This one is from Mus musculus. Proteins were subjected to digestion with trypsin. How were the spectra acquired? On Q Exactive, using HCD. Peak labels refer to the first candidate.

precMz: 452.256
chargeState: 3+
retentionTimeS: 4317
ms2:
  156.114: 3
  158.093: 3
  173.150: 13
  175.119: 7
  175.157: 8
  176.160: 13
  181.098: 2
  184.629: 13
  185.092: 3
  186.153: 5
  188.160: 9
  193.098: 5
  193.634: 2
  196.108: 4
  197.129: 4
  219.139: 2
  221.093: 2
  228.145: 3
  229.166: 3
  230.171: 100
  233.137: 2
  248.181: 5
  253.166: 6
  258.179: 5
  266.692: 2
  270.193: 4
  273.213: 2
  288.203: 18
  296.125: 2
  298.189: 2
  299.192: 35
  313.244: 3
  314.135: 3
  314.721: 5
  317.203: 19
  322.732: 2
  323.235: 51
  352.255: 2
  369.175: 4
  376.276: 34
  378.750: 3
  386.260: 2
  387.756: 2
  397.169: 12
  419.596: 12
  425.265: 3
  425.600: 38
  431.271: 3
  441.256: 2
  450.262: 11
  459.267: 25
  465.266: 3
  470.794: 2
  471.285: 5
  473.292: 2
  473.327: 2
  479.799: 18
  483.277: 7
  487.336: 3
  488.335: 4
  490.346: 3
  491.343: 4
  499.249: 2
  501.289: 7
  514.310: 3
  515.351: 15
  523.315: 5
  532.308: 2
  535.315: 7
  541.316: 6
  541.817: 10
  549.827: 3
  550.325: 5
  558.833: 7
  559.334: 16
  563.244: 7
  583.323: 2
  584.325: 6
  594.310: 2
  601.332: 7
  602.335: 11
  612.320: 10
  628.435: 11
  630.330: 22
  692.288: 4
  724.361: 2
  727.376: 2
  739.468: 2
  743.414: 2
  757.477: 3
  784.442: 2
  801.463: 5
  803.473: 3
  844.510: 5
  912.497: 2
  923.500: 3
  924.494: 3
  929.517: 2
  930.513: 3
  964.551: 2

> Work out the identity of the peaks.
175.119 [y1+ +R], 266.692 [y2++ +K[TMT6plex]], 323.235 [y3++ +I], 387.756 [y4++ +E], 431.271 [y5++ +S], 479.799 [y6++ +P], 397.169 [b1+ +[TMT6plex]-S[Phospho]], 158.093 [y1-NH3+], 515.351 [y2-NH3+], 258.179 [y2-NH3++], 628.435 [y3-NH3+], 314.721 [y3-NH3++], 757.477 [y4-NH3+], 378.750 [y4-H2O++], 844.510 [y5-NH3+], 470.794 [y6-H2O++], 471.285 [y6-NH3++], 483.277 [b3-H3PO4+], 563.244 [b3-H2O+], 612.320 [b4-H3PO4+], 692.288 [b4-H2O+], 369.175 [a1+], 419.596 [prec-H3PO4+++], 296.125 [internal PSE-H2O], 314.135 [internal PSE], 230.171 [tag ion]

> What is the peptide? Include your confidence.
1. [TMT6plex]-S[Phospho]PSEIK[TMT6plex]R	0.99

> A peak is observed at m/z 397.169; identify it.
The m/z 397.169 peak is b1+, meaning the first residue (S), charge 1+.

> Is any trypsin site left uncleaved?
1 skipped, after K6.

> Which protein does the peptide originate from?
Xaa-Pro aminopeptidase 3 (Xpnpep3, B7ZMP1), residues 248 to 254.

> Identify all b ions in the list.
b1.